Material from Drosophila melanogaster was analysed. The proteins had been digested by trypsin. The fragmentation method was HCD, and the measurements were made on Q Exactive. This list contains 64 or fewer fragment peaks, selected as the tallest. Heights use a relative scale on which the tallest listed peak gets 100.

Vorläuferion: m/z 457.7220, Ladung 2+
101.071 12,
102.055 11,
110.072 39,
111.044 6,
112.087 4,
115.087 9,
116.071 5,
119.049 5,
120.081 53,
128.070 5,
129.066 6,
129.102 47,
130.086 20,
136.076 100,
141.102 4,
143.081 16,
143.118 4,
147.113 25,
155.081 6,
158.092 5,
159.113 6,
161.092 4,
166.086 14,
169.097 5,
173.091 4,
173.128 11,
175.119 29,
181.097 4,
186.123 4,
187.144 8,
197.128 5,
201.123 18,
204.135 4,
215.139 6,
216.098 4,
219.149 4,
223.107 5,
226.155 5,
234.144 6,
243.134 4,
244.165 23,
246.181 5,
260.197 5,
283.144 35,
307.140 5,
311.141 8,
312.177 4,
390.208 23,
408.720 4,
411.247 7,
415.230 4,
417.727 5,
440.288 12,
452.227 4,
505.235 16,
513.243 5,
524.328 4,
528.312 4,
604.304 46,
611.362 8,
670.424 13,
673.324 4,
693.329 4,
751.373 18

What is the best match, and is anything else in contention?
  YFVDQSR (almost certain)

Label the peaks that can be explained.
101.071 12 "Q immonium",
102.055 11 "?",
110.072 39 "?",
111.044 6 "?",
112.087 4 "R-NH3 immonium",
115.087 9 "?",
116.071 5 "?",
119.049 5 "?",
120.081 53 "F immonium",
128.070 5 "?",
129.066 6 "?",
129.102 47 "?",
130.086 20 "?",
136.076 100 "Y immonium",
141.102 4 "?",
143.081 16 "?",
143.118 4 "?",
147.113 25 "?",
155.081 6 "?",
158.092 5 "y1-NH3",
159.113 6 "?",
161.092 4 "?",
166.086 14 "?",
169.097 5 "?",
173.091 4 "?",
173.128 11 "?",
175.119 29 "y1",
181.097 4 "?",
186.123 4 "?",
187.144 8 "?",
197.128 5 "?",
201.123 18 "?",
204.135 4 "?",
215.139 6 "?",
216.098 4 "internal QS",
219.149 4 "?",
223.107 5 "?",
226.155 5 "?",
234.144 6 "?",
243.134 4 "?",
244.165 23 "?",
246.181 5 "?",
260.197 5 "?",
283.144 35 "a2",
307.140 5 "?",
311.141 8 "b2",
312.177 4 "?",
390.208 23 "y3",
408.720 4 "?",
411.247 7 "?",
415.230 4 "?",
417.727 5 "?",
440.288 12 "?",
452.227 4 "?",
505.235 16 "y4",
513.243 5 "?",
524.328 4 "?",
528.312 4 "?",
604.304 46 "y5",
611.362 8 "?",
670.424 13 "?",
673.324 4 "?",
693.329 4 "?",
751.373 18 "y6"

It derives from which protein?
glutathione transferase (GstT3, E1JJS1), residues 131 to 137; the same sequence is also encoded elsewhere (other genes: 2).

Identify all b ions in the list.
b2.

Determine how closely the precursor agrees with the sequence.
Theoretical m/z 457.7220; mass error +0.1 ppm.